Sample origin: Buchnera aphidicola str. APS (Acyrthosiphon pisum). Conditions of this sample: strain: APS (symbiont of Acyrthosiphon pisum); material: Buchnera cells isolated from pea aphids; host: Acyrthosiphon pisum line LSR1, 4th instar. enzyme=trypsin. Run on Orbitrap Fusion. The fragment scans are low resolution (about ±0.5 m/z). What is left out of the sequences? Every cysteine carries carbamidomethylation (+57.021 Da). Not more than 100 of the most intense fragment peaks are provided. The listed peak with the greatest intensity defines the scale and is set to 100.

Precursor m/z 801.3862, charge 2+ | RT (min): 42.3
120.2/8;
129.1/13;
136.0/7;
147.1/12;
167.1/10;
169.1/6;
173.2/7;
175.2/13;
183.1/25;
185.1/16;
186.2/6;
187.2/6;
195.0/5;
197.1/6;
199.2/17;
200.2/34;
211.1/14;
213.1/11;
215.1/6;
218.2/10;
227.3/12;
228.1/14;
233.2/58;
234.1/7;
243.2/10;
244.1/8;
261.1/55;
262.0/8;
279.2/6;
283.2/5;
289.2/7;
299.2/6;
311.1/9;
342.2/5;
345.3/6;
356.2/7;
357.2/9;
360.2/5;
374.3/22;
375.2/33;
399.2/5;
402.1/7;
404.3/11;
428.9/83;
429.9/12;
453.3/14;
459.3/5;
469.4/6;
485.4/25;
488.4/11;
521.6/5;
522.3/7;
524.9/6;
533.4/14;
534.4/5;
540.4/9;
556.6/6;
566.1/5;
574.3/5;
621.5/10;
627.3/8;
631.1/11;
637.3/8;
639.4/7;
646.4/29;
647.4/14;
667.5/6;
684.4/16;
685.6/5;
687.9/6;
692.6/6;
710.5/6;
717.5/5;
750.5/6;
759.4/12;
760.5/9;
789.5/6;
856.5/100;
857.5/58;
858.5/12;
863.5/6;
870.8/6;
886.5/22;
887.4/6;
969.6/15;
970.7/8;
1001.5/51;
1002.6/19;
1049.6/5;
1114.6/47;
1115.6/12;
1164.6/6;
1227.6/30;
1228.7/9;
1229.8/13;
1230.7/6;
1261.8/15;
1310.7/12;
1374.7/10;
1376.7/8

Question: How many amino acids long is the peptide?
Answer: Peptide length = 13 residues.

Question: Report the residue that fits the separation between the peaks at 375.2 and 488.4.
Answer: Observed difference: 113.2. Matching residue: leucine or isoleucine (L/I). Residue mass: 113.1.

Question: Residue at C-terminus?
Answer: Residue: arginine (R).

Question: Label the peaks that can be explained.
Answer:
120.2	Imm-F
175.2	y1
200.2	a2
211.1	b2-NH3
228.1	b2
357.2	b3-H2O
375.2	b3
469.4	y3
488.4	b4
684.4	y5
685.6	y5 13C
687.9	y11++
886.5	y7
887.4	y7 13C
1001.5	y8
1002.6	y8 13C
1114.6	y9
1115.6	y9 13C
1227.6	y10
1228.7	y10 13C
1374.7	y11

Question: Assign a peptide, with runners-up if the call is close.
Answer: NIM(+15.99)LIDSDSQFFR [secure]

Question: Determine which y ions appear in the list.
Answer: y1, y3, y5, y7, y8, y9, y10 and y11.